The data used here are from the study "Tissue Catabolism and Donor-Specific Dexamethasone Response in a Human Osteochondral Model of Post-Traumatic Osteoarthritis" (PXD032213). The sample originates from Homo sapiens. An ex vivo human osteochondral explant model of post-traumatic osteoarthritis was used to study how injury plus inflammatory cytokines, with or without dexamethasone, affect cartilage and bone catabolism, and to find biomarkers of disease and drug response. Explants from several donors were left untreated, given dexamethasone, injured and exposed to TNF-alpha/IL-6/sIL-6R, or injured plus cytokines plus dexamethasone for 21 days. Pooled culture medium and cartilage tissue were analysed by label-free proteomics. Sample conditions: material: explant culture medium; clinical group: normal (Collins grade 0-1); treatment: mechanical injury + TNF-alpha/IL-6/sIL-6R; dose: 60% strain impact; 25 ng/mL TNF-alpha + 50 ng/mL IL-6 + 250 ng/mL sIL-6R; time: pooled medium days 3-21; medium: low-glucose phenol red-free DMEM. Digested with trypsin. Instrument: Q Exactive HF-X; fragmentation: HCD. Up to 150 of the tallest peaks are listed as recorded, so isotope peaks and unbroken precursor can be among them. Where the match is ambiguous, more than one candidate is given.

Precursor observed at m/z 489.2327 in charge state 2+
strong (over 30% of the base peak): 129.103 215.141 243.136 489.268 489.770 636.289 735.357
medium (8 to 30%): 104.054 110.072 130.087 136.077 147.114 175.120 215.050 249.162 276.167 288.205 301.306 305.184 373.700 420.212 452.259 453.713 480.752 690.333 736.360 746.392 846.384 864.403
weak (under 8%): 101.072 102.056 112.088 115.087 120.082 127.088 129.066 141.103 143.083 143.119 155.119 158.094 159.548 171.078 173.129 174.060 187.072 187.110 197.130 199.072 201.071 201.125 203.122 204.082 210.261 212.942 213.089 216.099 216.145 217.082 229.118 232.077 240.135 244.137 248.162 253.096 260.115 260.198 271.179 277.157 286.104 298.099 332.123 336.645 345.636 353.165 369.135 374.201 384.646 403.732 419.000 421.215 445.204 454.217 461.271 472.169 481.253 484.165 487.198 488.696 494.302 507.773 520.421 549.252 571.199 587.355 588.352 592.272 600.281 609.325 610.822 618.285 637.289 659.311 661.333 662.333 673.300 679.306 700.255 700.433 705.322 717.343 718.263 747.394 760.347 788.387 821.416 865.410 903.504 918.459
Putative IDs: {"AC[+57.0215]HDSFLK": "99%"}
Modified residues: carbamidomethylation on C2; Theoretical neutral mass: 976.4437 Da; Error: +7.4 ppm; Intensity explained: 20%; Cleavages seen: 7 of 7; Source protein: Protein S100-A11 (S100A11, P31949); Position in protein: 90-97; Neutral mass: 976.451 Da; Peptide ends: one end was not made by the enzyme
Ion assignments: immonium H (110.072), immonium F (120.082), y1-H2O (129.103), y1-NH3 (130.087), y1 (147.114), a2 (204.082), b2 (232.077), y2 (260.198), b5++ (286.104), b3 (369.135), y6++ (373.700), y6++ 13C (374.201), y7-NH3++ (445.204), y7++ (453.713), y7++ 13C (454.217), b4 (484.165), y4 (494.302), b5 (571.199), y5 (609.325), b6-H2O (700.255), b6 (718.263), y6 (746.392), y6 13C (747.394)